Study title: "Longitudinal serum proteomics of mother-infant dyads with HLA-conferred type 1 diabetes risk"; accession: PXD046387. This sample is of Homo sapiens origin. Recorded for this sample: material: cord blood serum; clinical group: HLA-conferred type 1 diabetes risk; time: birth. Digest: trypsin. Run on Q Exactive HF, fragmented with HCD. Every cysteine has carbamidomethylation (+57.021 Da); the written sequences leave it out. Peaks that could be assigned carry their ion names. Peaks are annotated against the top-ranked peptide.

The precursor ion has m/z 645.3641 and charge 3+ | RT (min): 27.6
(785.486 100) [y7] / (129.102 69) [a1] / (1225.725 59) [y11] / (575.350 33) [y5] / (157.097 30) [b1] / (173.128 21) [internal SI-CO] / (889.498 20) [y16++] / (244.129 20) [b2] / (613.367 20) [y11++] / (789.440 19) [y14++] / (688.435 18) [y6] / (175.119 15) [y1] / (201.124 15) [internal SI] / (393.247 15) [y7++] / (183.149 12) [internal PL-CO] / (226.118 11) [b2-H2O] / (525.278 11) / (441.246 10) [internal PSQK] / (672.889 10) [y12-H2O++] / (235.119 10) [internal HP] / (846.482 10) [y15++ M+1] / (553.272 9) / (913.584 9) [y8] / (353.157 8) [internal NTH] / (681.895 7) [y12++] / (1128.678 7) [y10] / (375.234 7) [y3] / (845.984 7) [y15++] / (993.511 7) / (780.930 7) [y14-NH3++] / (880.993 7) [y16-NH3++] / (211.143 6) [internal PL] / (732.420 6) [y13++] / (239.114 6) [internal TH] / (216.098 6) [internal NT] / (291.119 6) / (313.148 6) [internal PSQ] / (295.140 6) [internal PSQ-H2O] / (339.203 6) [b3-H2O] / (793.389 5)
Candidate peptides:
#1 [Carbamyl]-LSINTHPSQKPLSITVR (prob. 0.85)
#2 something unlisted (prob. 0.15)
Modifications: carbamylation on the N-terminus
Calculated mass: 1933.0745 Da
Error: -2.1 ppm
Matched intensity: 94%
Cleavages seen: 13 of 16
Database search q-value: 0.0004
Protein match: Complement C3 (C3, P01024)
Position in protein: 409-425
Protein's organism: Homo sapiens
Measured neutral mass: 1933.070 Da
Residues whose order the peaks leave open: S8-Q9, S13-I14, T15-V16